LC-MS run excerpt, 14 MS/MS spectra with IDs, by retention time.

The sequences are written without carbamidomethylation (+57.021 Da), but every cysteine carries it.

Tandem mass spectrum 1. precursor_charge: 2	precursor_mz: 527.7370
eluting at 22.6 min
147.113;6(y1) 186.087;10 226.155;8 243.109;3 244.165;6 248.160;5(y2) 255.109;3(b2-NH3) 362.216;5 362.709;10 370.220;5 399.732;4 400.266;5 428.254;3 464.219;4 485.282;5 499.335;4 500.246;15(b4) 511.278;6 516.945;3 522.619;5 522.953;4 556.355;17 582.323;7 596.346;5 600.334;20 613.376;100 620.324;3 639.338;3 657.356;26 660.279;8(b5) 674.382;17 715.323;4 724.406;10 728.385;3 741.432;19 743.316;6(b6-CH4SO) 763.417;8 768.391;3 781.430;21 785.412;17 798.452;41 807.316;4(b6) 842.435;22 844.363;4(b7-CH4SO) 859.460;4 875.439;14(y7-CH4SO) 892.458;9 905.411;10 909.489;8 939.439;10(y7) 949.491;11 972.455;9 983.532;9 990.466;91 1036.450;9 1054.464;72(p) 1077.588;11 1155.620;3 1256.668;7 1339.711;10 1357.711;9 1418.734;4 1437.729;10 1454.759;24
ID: DRLDCM(+15.99)TK
Reliability: 0.90
Mods: oxidation on M6 | Order not shown by the fragments: R2-D4

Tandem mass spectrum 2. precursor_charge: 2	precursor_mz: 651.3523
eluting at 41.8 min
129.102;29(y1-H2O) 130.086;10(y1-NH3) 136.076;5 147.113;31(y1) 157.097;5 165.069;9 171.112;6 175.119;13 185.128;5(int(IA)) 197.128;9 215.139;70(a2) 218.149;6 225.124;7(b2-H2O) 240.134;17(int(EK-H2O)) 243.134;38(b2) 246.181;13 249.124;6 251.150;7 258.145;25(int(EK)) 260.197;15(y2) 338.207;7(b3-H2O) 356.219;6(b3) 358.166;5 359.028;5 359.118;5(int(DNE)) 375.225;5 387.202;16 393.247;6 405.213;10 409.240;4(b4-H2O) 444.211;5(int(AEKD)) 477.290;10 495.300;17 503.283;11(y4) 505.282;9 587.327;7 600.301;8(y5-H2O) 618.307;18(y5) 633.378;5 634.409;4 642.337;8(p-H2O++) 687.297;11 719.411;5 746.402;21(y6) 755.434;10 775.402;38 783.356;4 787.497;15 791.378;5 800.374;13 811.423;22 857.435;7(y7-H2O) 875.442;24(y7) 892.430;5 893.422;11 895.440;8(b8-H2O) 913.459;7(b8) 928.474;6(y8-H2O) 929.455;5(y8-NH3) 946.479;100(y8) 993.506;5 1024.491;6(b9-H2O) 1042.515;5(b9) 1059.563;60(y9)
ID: EIIAEKDNELK
Reliability: 0.99
Mods: none | Order not shown by the fragments: E1-I2

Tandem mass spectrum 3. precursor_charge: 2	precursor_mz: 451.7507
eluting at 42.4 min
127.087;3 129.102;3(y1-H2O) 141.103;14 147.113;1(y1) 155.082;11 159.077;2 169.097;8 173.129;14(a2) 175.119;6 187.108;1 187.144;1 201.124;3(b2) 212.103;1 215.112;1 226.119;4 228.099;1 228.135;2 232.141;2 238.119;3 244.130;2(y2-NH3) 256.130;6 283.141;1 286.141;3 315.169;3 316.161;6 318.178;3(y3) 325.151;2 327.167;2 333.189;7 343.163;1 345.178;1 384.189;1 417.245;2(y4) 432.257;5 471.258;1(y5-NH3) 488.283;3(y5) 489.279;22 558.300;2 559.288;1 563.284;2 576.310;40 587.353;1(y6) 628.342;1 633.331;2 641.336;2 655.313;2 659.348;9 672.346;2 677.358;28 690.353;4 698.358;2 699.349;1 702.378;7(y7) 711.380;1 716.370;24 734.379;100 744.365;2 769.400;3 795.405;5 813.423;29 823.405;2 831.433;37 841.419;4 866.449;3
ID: SIDVAVGNK
Reliability: 0.90
Mods: none | Order not shown by the fragments: S1-I2, G7-N8

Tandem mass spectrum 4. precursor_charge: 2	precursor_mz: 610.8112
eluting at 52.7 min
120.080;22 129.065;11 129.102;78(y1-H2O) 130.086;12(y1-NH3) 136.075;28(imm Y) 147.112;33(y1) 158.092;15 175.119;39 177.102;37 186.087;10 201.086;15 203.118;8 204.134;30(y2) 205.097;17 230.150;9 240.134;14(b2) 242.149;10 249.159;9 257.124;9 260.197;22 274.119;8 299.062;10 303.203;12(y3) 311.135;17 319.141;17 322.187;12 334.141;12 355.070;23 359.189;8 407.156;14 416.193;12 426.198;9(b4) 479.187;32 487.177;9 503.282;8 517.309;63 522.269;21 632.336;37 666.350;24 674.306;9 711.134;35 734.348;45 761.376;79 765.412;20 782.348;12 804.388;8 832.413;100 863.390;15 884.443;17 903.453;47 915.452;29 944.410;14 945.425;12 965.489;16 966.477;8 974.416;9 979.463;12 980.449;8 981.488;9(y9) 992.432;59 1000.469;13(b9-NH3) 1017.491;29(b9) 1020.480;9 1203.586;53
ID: (-17.03)-QKADESYLVGK
Reliability: 0.90
Mods: cyclisation to pyroglutamate on the N-terminus | Order not shown by the fragments: Q1-K2, A3-D4, E5-L8
Likely also present: GFNAAEDGTALR (2+), giving y1 175.119, b2 205.097, b3 319.141, y5 517.309, y6 632.336, y7 761.376, y8 832.413, y9 903.453

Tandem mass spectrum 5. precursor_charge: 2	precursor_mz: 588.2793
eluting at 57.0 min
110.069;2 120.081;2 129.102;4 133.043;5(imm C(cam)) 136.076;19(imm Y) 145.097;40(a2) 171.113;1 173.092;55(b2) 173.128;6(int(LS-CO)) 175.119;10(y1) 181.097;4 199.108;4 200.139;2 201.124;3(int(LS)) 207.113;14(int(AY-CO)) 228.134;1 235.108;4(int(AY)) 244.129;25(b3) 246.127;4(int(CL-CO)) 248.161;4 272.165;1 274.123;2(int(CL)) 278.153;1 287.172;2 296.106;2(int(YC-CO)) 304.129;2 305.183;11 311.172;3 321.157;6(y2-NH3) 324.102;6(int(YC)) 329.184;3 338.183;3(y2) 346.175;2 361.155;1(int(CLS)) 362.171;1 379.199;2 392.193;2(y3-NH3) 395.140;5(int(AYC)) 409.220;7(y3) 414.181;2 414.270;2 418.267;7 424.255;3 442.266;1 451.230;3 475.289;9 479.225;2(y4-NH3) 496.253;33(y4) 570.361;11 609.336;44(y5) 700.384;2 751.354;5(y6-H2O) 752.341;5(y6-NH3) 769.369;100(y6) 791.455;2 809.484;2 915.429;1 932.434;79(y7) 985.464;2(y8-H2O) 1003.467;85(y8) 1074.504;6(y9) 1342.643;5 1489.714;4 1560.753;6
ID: TAAYCLSAYR
Reliability: 0.99
Mods: only the fixed ones | Order not shown by the fragments: none

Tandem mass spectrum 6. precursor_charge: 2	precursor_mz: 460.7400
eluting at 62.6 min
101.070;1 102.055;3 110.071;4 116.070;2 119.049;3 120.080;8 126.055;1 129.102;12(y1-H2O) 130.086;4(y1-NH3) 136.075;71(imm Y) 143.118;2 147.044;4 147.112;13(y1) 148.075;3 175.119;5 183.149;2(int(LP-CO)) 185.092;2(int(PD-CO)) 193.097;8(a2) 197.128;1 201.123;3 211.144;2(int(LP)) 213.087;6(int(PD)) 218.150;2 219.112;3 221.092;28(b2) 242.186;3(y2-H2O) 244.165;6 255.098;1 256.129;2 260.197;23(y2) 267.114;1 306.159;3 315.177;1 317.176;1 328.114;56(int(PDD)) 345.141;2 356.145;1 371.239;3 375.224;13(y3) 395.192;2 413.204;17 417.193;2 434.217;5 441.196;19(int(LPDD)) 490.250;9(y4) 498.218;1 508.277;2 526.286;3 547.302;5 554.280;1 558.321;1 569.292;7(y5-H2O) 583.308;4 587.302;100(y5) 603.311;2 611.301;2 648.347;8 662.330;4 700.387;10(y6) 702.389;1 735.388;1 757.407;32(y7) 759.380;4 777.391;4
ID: YGLPDDLK
Reliability: 0.99
Mods: none | Order not shown by the fragments: none

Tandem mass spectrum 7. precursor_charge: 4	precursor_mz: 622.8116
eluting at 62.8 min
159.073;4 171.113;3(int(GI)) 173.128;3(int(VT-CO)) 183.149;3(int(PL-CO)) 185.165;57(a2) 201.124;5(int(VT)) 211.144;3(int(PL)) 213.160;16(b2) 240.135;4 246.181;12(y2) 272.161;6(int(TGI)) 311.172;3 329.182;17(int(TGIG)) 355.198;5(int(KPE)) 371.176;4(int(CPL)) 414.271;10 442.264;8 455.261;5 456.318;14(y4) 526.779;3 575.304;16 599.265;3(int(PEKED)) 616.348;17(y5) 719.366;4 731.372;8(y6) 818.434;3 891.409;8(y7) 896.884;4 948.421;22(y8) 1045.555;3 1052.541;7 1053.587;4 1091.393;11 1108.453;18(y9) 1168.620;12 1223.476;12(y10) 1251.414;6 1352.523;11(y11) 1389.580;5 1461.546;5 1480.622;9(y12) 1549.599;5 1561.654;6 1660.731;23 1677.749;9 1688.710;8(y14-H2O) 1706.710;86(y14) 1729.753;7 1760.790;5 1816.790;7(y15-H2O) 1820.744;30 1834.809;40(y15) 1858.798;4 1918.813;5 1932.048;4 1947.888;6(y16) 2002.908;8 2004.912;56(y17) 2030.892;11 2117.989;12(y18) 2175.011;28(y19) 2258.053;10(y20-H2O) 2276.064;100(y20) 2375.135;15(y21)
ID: LVTGIGIKPEKEDCGCDCPLVK
Reliability: 0.99
Mods: only the fixed ones | Order not shown by the fragments: P9-E10, P19-L20, V21-K22

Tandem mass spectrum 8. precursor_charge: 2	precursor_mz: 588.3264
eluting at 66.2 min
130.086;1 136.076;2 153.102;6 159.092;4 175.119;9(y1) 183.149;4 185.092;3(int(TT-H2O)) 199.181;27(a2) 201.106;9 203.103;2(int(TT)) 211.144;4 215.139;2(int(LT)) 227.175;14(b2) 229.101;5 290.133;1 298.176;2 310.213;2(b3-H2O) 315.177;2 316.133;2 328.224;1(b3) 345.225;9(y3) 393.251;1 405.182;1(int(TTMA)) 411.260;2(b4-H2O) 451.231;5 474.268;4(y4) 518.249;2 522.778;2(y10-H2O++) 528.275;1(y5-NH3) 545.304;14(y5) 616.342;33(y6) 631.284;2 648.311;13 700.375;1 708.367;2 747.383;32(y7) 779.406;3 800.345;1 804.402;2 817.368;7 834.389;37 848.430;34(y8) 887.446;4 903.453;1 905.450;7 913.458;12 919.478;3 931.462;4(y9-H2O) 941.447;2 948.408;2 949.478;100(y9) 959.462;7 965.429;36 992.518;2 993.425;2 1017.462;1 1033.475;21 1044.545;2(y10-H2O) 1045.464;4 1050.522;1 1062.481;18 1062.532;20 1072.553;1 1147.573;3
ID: ILTTMAAEGLR
Reliability: 0.99
Mods: none | Order not shown by the fragments: G9-L10

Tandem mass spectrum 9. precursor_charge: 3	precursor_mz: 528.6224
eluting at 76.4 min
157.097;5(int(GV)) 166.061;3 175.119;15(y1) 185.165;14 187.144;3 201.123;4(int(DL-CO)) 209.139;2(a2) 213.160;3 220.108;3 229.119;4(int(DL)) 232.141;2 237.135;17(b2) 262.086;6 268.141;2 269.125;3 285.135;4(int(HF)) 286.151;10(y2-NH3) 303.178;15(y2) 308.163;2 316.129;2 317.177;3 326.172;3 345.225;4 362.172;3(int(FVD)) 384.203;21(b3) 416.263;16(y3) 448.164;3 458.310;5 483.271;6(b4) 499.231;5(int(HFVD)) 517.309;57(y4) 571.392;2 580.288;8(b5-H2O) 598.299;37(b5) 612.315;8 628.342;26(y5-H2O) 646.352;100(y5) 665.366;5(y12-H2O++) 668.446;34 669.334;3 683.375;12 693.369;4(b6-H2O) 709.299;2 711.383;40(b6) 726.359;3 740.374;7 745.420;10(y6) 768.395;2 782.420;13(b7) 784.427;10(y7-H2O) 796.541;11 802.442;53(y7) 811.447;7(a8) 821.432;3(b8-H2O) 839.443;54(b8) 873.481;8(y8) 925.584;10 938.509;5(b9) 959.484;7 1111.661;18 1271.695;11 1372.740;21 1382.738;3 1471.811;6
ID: VHFVDLAGVETIQR
Reliability: 0.99
Mods: none | Order not shown by the fragments: V1-H2
Likely also present: LVTCWEKPIIIGR (3+), giving b2 213.160, y2 232.141, y3 345.225, y4 458.310, y5 571.392, y6 668.446, y7 796.541, y8 925.584, y9 1111.661, y10 1271.695, y11 1372.740, y12 1471.811

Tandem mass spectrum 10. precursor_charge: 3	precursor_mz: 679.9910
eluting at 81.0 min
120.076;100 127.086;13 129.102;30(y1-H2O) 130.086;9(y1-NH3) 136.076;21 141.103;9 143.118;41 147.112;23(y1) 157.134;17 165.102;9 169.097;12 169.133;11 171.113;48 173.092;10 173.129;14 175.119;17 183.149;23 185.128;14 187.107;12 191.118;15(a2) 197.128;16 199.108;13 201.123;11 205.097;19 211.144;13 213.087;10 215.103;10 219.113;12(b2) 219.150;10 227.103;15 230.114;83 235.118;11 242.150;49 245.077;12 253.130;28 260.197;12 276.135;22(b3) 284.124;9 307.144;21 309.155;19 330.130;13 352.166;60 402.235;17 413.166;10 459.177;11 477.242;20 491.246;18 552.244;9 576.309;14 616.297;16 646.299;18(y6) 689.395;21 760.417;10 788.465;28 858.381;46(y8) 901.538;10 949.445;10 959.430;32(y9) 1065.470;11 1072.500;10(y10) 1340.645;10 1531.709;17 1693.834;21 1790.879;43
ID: FAGITAEEFITPDSHGMSK
Reliability: 0.90
Mods: none | Order not shown by the fragments: F1-A2, I4-F9, P12-D13, S14-S18

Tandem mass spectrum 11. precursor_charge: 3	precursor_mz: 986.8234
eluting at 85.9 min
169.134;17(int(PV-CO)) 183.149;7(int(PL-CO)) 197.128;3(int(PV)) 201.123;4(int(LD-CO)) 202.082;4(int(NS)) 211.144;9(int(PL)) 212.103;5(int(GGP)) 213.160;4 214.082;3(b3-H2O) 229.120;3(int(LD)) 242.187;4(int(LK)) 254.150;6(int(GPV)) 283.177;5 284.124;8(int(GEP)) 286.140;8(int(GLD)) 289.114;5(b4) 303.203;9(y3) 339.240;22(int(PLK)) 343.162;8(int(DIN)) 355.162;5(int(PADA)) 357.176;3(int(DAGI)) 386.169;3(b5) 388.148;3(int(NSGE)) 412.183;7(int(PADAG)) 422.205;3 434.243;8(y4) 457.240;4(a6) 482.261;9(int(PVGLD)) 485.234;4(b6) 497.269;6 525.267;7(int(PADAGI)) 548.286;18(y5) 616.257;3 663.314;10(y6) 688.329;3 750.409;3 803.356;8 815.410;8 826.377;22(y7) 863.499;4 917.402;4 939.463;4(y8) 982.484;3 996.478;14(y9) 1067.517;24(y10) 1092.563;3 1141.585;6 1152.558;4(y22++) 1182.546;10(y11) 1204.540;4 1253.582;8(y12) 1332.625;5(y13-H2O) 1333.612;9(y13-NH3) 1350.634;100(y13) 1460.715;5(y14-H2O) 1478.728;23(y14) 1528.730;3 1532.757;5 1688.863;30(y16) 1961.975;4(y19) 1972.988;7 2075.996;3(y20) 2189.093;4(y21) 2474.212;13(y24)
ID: SSGGPVGLDINSGEPLKPADAGIYDNMGVK
Reliability: 0.99
Mods: none | Order not shown by the fragments: S1-G4, G7-L8, S12-E14, P15-L16, G28-K30

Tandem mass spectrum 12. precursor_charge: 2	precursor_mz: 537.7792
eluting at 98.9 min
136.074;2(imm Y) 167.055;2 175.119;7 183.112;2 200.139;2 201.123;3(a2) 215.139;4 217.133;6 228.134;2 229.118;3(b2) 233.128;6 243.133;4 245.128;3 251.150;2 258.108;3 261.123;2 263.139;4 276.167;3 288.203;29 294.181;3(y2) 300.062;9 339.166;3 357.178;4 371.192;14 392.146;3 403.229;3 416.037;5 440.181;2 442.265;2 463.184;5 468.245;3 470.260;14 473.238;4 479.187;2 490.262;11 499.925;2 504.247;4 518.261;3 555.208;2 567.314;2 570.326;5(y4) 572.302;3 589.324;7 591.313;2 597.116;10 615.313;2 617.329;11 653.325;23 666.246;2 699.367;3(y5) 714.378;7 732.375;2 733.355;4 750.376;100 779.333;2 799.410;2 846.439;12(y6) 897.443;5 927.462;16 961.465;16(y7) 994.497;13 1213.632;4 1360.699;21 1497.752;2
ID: IDFEYLFK
Reliability: 0.90
Mods: none | Order not shown by the fragments: Y5-L6, F7-K8
Likely also present: IEQVFPFPYSDLR (3+), giving y1 175.119, b2 243.133, y2 288.203, b3 371.192, y3 403.229, b4 470.260, y4 490.262, b5 617.329, y5 653.325, b6 714.378, y6 750.376, y7 897.443, y8 994.497

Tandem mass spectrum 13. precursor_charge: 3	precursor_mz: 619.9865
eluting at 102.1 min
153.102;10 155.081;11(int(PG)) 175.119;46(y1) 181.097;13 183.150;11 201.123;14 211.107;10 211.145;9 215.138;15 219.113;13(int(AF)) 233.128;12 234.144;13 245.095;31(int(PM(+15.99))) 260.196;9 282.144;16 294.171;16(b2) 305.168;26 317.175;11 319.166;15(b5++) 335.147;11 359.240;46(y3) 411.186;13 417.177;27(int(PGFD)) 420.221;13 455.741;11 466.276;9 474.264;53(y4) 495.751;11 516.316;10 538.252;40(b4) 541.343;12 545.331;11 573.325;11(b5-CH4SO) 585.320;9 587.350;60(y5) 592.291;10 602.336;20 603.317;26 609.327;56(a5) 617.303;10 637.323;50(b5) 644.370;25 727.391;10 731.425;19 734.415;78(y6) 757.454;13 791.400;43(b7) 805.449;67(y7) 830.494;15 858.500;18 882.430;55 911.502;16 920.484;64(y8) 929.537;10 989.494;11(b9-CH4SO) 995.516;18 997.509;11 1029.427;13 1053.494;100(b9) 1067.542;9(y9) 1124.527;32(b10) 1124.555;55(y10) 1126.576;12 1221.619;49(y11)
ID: HRPM(+15.99)VPGFDAFIDALR
Reliability: 0.99
Mods: oxidation on M4 | Order not shown by the fragments: H1-R2, P3-M4, A14-L15

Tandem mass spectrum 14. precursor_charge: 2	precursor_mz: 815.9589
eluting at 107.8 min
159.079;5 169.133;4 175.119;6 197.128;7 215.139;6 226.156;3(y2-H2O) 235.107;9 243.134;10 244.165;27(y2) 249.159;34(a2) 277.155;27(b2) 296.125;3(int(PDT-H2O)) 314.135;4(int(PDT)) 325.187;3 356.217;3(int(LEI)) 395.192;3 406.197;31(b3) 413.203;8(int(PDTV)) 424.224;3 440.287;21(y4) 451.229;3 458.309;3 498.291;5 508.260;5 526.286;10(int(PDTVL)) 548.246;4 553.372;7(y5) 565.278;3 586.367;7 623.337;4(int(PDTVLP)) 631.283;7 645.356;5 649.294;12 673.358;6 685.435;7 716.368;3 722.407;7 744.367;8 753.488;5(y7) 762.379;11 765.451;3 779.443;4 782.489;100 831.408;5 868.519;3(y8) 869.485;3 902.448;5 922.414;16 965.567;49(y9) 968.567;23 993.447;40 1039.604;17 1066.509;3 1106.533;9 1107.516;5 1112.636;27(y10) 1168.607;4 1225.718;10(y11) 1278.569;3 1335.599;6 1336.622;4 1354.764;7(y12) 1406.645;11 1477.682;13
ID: YLEIFPDTVLPVPK
Reliability: 0.99
Mods: none | Order not shown by the fragments: Y1-L2, T8-V9, P11-V12, P13-K14

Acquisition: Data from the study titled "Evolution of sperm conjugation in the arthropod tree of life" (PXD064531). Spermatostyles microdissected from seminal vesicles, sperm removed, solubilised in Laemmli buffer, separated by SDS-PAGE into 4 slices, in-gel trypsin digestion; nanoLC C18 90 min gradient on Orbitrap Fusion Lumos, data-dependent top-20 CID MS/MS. Recorded for this sample: organism: Cuerna striata; material: spermatostyles (pooled from several males); extract: SDS-PAGE gel slice, in-gel tryptic digest; fraction: gel slice 2. The proteins were cleaved with trypsin. MS used: Orbitrap Fusion Lumos.